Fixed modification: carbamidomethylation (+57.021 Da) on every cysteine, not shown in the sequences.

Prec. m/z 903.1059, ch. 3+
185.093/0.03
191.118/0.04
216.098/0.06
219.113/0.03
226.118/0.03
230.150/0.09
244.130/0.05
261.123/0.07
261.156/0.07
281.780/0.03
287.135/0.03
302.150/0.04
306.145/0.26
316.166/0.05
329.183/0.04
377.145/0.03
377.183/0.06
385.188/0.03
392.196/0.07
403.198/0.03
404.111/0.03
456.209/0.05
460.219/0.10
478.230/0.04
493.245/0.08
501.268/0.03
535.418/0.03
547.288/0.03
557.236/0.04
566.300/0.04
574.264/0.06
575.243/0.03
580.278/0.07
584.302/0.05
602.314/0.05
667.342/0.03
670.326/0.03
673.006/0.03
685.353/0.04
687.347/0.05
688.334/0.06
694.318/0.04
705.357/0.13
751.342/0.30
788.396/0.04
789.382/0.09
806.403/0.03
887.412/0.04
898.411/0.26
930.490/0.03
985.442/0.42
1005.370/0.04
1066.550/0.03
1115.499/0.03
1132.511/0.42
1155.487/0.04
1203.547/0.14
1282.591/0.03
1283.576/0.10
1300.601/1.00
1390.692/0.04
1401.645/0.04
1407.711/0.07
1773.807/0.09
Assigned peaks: 261.156 y2; 392.196 y3; 493.245 y4; 580.278 y5; 694.318 y6; 751.342 y7; 898.411 y8; 985.442 y9; 1132.511 y10; 1203.547 y11; 1300.601 y12; 1401.645 y13; 1773.807 y17; 887.412 y17++; 306.145 b3; 377.183 b4; 478.230 b5; 705.357 b7; 806.403 b8; 1407.711 b14; 788.396 b16++; 244.130 y2-NH3; 1282.591 y12-H2O; 1283.576 y12-NH3; 460.219 b5-H2O; 574.264 b6-H2O; 575.243 b6-NH3; 687.347 b7-H2O; 688.334 b7-NH3; 789.382 b8-NH3; 1390.692 b14-NH3; 185.093 int. PS; 191.118 int. AF-CO; 216.098 int. TN; 219.113 int. AF; 230.150 int. TK; 287.135 int. ATN; 316.166 int. PAF; 329.183 int. TNI; 403.198 int. PAFS
Candidates:
  SAFATNITKPSSTTPAFSFGNSTMNK	secure
Formula: C118H183N31O40S; Calculated mass: 2706.2959 Da; Error: -0.0 ppm; Matched intensity: 84%; Bond coverage: 18 of 25; From protein: Nucleoporin NUP159 (NUP159, P40477); Position in protein: 857-882; Taxon: Saccharomyces cerevisiae; Neutral mass: 2706.296 Da; Specificity: one end was not made by the enzyme

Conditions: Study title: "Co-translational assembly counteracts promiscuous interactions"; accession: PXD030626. This sample is of Saccharomyces cerevisiae origin. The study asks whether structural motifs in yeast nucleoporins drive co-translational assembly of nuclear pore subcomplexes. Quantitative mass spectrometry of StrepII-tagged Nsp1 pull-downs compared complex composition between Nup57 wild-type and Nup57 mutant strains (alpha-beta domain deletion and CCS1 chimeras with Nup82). Experimental condition: material: affinity pull-down eluate. Digestion protease: trypsin. Source instrument: Orbitrap Fusion Lumos. Charge deconvolution was applied to those fragments whose charge was readable.